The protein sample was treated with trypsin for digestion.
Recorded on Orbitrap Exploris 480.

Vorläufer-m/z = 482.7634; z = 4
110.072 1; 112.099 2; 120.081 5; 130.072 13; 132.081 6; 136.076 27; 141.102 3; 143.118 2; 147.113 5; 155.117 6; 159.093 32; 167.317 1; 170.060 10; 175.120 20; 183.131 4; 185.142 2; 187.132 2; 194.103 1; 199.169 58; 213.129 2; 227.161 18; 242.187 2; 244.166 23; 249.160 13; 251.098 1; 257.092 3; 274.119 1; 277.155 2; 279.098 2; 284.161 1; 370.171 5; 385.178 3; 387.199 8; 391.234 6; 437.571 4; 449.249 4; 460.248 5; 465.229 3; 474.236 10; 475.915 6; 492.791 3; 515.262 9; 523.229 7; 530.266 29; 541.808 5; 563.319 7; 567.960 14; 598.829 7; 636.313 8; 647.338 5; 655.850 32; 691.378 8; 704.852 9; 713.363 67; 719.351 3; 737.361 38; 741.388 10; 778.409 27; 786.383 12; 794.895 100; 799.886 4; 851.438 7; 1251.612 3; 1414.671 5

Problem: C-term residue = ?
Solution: Arginine, R.

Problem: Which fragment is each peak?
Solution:
y1 +R 175.120
y3 +PD 387.199
y3++ 194.103
y7 741.388
y8++ +R 449.249
y9++ +K[Carbamidomethyl] 541.808
y10++ +N 598.829
y11++ +N 655.850
y11+++ 437.571
y12++ +D 713.363
y12+++ 475.915
y13++ +Y 794.895
y13+++ 530.266
y14++ +I 851.438
y14+++ 567.960
y3-NH3 370.171
y11-NH3++ 647.338
y12-NH3++ 704.852
y13-NH3++ 786.383
int(IY-CO) 249.160
int(IY) 277.155
int(YD) 279.098
imm Y 136.076

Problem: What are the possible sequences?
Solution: LLIYDNNK[Carbamidomethyl]RPSGIPDR (90%)